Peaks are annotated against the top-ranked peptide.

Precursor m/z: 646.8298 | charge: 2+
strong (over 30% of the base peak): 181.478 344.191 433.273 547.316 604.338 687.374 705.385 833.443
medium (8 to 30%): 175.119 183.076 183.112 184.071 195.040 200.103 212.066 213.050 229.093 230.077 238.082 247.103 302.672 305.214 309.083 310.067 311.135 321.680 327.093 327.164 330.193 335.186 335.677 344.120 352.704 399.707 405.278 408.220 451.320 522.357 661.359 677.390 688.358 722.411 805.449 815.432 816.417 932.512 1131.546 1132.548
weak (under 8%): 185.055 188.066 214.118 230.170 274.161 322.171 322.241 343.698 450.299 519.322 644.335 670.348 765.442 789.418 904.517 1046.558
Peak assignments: 247.103 = y2 | 433.273 = b1 | 547.316 = b2 | 604.338 = b3 | 705.385 = b4 | 833.443 = b5 | 932.512 = b6 | 1046.558 = b7 | 229.093 = y2-H2O | 230.077 = y2-NH3 | 344.120 = y3-NH3 | 687.374 = b4-H2O | 688.358 = b4-NH3 | 815.432 = b5-H2O | 816.417 = b5-NH3 | 405.278 = a1 | 519.322 = a2 | 677.390 = a4 | 805.449 = a5 | 904.517 = a6 | 214.118 = VN internal | 305.214 = intact tag
Top candidate: (tmtpro)-QNGTQVNNN
Confidence in the match: 0.99
Formula: C45[13C]7H86N16[15N]2O20; Monoisotopic mass: 1291.6441 Da; Mass error: +0.7 ppm; Matched intensity: 53%; Bond coverage: 7 of 8; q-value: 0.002; Precursor neutral mass: 1291.645 Da; Termini: one end was not made by the enzyme; Residues the ladder does not order: none

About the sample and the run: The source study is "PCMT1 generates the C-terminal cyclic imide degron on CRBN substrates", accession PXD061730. Species in the dataset: Homo sapiens and Mus musculus. The study tests whether the enzyme PCMT1 forms the C-terminal cyclic imide degron recognised by cereblon (CRBN), and how PCMT1 and CRBN regulate substrates such as GLUL and PPA1. The deposited runs are high-pH fractions of one TMT-multiplexed proteome of hippocampus from wild-type and Crbn knockout mice, with 4 mice per genotype. Experimental condition: run type: fraction series; material: hippocampus; tmt channels: wild type and Crbn knockout mice (4 each); fraction: 7. Proteins were subjected to digestion with trypsin. The mass spectrometer used was Orbitrap Eclipse, with HCD as the fragmentation method.